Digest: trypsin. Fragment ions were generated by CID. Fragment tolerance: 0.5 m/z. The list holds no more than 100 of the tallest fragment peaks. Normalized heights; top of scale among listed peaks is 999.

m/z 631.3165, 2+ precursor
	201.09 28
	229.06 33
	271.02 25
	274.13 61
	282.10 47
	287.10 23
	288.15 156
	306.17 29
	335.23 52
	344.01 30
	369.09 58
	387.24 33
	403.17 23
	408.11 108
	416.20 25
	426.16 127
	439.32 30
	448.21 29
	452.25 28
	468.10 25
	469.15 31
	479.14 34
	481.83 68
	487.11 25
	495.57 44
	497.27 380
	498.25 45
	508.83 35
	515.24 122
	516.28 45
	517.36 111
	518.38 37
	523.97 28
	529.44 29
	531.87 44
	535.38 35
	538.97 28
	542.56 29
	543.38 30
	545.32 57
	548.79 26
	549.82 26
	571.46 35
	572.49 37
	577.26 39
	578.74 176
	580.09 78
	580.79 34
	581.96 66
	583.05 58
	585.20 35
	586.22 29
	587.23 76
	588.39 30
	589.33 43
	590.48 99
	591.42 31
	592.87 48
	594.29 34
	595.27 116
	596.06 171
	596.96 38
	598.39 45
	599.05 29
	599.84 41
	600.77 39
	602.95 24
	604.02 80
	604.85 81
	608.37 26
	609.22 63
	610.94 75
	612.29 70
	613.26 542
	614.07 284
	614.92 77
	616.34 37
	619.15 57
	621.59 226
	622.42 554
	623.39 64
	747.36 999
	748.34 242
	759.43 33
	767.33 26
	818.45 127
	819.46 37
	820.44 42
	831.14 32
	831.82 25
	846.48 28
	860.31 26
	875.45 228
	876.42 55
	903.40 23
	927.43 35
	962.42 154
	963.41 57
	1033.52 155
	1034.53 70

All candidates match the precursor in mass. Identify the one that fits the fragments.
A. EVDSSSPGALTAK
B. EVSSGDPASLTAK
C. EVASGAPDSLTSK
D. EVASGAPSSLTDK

C

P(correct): 99%
Peak assignments:
y3	335.23
y4	448.21
y5	535.38
y7	747.36
y8	818.45
y9	875.45
y10	962.42
y11	1033.52
b2	229.06
b4	387.24
b6	515.24
b7	612.29
b10	927.43
b3-H2O	282.10
b4-H2O	369.09
b5-H2O	426.16
b6-H2O	497.27
b7-H2O	594.29
a2	201.09
a5	416.20
y11++ or y5-H2O	517.36
p-H2O++	622.42
b6-H2O 13C	498.25
b6 13C	516.28
y7 13C	748.34
y8 13C	819.46
y9 13C	876.42
y10 13C	963.41
y11 13C	1034.53